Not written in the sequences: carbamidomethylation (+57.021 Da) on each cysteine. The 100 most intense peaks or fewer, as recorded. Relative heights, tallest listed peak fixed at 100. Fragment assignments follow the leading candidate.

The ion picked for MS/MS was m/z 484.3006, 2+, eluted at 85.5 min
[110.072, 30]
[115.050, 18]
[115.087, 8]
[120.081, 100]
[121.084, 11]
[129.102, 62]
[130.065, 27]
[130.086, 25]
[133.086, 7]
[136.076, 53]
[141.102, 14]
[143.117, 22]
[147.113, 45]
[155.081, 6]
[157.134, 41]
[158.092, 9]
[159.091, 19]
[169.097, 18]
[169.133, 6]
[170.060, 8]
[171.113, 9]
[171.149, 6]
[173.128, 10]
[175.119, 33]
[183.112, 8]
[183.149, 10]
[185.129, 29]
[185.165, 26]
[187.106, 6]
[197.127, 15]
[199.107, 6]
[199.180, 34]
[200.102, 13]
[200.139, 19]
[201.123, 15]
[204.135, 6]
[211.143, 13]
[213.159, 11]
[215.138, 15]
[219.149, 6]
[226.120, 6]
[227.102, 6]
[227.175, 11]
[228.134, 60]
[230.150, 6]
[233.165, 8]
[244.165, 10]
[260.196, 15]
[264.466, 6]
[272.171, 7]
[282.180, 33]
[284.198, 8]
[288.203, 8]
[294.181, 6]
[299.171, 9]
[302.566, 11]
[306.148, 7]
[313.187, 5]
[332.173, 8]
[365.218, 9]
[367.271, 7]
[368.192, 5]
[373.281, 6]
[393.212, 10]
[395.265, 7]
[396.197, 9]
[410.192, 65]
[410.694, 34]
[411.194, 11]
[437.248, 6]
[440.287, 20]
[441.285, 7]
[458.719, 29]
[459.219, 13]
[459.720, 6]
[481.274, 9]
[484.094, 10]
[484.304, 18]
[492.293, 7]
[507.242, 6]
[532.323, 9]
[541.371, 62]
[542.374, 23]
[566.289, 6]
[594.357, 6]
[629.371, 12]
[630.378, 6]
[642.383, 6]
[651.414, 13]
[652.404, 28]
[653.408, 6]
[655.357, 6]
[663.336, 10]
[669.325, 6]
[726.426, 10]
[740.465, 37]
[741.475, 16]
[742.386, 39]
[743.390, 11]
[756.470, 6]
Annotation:
- y1, 147.113
- y2, 260.196
- y3, 373.281
- y5, 541.371
- y7, 740.465
- b1, 115.050
- b2, 228.134
- b3, 299.171
- y1-H2O, 129.102
- y1-NH3, 130.086
- y6-NH3, 652.404
- a2, 200.139
- precursor^2+, 484.304
- int. PAL, 282.180
- int. LAQ, 313.187
- int. AQPA, 368.192
- int. PALI, 395.265
- y5 iso1, 542.374
- y6-NH3 iso1, 653.408
- y7 iso1, 741.475
Peptide matches:
1) [Carbamyl]-ALAQPALIK, probability 0.85
Formula: C44H78N12O12
Backbone bonds with an ion: 7 of 8
Taxon: Tenebrio molitor

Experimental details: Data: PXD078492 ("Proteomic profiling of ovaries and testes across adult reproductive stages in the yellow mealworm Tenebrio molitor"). Organism(s): Tenebrio molitor. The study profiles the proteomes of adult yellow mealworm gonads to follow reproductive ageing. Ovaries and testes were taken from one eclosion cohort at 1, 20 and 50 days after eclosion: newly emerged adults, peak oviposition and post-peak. Experimental condition: material: ovary; time: 1 days post-eclosion. Protein cleavage by trypsin. Instrument = Q Exactive HF; fragmentation = HCD.